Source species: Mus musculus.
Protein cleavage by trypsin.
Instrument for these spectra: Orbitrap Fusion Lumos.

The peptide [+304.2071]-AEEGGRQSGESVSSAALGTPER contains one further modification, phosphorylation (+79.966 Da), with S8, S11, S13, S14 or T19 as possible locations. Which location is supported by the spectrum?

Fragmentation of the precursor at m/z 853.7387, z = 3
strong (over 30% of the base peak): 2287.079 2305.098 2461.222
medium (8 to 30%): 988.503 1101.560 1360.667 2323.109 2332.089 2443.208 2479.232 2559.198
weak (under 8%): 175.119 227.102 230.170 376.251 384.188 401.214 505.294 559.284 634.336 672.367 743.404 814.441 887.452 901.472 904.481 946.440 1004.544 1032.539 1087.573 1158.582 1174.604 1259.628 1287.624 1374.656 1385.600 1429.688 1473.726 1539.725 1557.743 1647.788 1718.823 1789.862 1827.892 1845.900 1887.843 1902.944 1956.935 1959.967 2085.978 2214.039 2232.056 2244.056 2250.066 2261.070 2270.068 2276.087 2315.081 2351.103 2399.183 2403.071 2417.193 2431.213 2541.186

S8 is the site: [+304.2071]-AEEGGRQS[+79.9663]GESVSSAALGTPER. Checked against y12 at 1174.604, y14 at 1360.667 and b10 at 1385.600: S8 fits, no fit for S11. Checked against y10 at 988.503, y12 at 1174.604 and y14 at 1360.667: S8 fits, no fit for S13. What is seen for y10 at 988.503, y12 at 1174.604 and y14 at 1360.667 fits S8 and does not fit S14.

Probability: 99%
Explained peaks:
y1 175.119
y3 401.214
y5 559.284
y6 672.367
y7 743.404
y8 814.441
y9 901.472
y10 988.503
y11 1087.573
y12 1174.604
y14 1360.667
b1 376.251
b2 505.294
b3 634.336
b6 904.481
b7 1032.539
b10 1385.600
b16 1887.843
y3-NH3 384.188
y15-H3PO4 1429.688
y16-H3PO4 1557.743
y19-H3PO4 1827.892
y20-H3PO4 1956.935
y21-H3PO4 2085.978
b6-NH3 887.452
b8-H3PO4 1101.560
b9-H3PO4 1158.582
b10-H3PO4 1287.624
b11-H3PO4 1374.656
b12-H3PO4 1473.726
b14-H3PO4 1647.788
b15-H3PO4 1718.823
b16-H3PO4 1789.862
b17-H3PO4 1902.944
b18-H3PO4 1959.967
a7 1004.544
p 2559.198